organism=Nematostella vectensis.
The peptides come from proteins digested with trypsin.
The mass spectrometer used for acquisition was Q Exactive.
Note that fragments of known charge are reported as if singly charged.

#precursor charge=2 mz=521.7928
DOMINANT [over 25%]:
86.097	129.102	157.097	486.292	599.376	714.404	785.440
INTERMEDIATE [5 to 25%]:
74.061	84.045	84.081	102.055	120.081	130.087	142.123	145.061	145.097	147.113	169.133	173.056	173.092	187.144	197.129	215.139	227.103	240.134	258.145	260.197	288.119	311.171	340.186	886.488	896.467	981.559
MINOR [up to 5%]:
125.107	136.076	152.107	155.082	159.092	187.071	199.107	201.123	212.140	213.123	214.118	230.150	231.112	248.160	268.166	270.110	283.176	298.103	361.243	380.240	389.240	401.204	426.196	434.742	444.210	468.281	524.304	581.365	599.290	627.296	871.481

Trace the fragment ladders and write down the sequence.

The neutral mass calculated from the precursor m/z 521.7928 and charge 2+ is 1041.571 Da.

In the y series, reading runs from the C-terminus and begins at water plus a proton (19.018):
y1 147.113: +128.095 = K
y2 260.197: +113.084 = L/I
y3 389.240: +129.043 = E
y4 486.292: +97.052 = P
y5 599.376: +113.084 = L/I
y6 714.404: +115.028 = D
y7 785.440: +71.036 = A
y8 886.488: +101.048 = T
From: last y ion; to: whole peptide (MH+); difference: 156.09 = possibly R, or G + V

b ladder (N-terminus first), start = proton (1.007):
b? 157.097: +156.090 = possibly R, or G + V
b? 258.145: +101.048 = T
b? 444.210: +186.065 = possibly W, or A + D, or E + G
b? 896.467: +452.257 = a gap, left open
Spacing between the final b ion and MH+ minus water: 128.10 = K

Reading, N- to C-terminus: (156.090 Da)TADLPELK (unresolved stretches are given as masses). Leu and Ile weigh the same, so both are written L.

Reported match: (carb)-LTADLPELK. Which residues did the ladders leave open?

156.090 = (carb)-L (calculated 156.090)
Its calculated mass is 1041.571 Da, and the precursor gives 1041.571.

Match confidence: strong
Peak annotations: 86.097 (immonium L/I), 129.102 (a(1)), 157.097 (b(1)), 486.292 (y(4)), 714.404 (y(6)), 785.440 (y(7)), 599.376 (y(5)), 260.197 (y(2)), 886.488 (y(8)), 240.134 (b(2)-18), 340.186 (int. LPE), 227.103 (int. PE), 147.113 (y(1)), 102.055 (immonium E), 288.119 (int. TAD), 258.145 (b(2)), 896.467 (b(8)), 84.045 (immonium E-18), 311.171 (b(3)-18), 145.097 (int. TA-28), 84.081 (immonium K-17), 130.087 (y(1)-17), 173.092 (int. TA), 74.061 (immonium T), 401.204 (int. TADL), 155.082 (int. TA-18), 230.150 (a(2)), 581.365 (y(5)-18), 426.196 (b(4)-18), 434.742 (y(8)-18(2+)), 444.210 (b(4)), 468.281 (y(4)-18), 199.107 (int. PE-28), 270.110 (int. TAD-18), 187.071 (int. AD), 389.240 (y(3))